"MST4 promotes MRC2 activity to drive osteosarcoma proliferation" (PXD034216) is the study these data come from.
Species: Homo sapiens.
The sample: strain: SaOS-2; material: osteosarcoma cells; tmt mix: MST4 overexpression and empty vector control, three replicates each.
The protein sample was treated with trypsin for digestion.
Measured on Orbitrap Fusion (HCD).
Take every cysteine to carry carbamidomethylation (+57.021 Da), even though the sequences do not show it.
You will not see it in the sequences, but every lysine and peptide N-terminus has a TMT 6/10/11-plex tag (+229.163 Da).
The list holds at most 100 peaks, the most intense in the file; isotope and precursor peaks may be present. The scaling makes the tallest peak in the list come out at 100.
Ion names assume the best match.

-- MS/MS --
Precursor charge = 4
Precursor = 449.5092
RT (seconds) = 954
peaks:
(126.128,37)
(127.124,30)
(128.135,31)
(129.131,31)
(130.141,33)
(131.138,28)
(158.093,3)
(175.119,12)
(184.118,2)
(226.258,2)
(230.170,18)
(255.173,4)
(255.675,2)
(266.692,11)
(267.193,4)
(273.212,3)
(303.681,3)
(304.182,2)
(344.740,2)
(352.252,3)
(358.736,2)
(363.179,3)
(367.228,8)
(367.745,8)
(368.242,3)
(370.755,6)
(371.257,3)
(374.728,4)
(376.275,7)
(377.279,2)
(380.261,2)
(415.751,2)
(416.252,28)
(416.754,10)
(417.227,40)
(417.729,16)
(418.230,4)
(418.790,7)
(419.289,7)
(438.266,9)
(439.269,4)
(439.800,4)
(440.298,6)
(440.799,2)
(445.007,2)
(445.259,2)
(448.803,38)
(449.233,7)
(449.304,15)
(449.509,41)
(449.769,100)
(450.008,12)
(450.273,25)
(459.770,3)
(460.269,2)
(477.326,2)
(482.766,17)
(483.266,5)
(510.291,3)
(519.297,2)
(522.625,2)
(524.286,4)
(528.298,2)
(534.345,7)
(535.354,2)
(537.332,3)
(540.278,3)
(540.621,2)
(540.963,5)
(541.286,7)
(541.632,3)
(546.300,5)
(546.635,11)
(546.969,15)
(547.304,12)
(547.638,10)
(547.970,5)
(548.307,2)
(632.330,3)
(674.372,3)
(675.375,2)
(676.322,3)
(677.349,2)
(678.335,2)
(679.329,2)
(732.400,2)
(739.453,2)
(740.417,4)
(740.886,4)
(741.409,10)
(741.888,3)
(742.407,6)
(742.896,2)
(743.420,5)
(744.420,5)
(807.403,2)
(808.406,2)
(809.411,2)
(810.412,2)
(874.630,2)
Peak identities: 175.119 is y1, 266.692 is y2^2, 374.728 is y4^2, 482.766 is y6^2, 540.278 is y7^2, 358.736 is b2^2, 416.252 is b3^2, 459.770 is b4^2, 524.286 is b5^2, 632.330 is b7^2, 540.963 is b8^3, 158.093 is y1-NH3, 445.007 is prec-H2O^4, 445.259 is prec-NH3^4, 449.509 is prec^4, 230.170 is cleaved tag, 126.128 is reporter ion, 127.124 is reporter ion, 128.135 is reporter ion, 129.131 is reporter ion, 130.141 is reporter ion, 131.138 is reporter ion, 267.193 is y2^2+i, 416.754 is b3^2+i, 460.269 is b4^2+i, 483.266 is y6^2+i
First choice: KEN[Deamidated]SESEKR
Chance of being right: 99%
Could also be: none close
Mods: deamidation on N3
Elemental formula: C67[13C]12H134N17[15N]3O26
Error: -0.8 ppm
Intensity explained: 41%
Cleavages seen: 6 of 8
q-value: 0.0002
Precursor neutral mass: 1794.008 Da
Order not shown by the fragments: K1-E2, S6-E7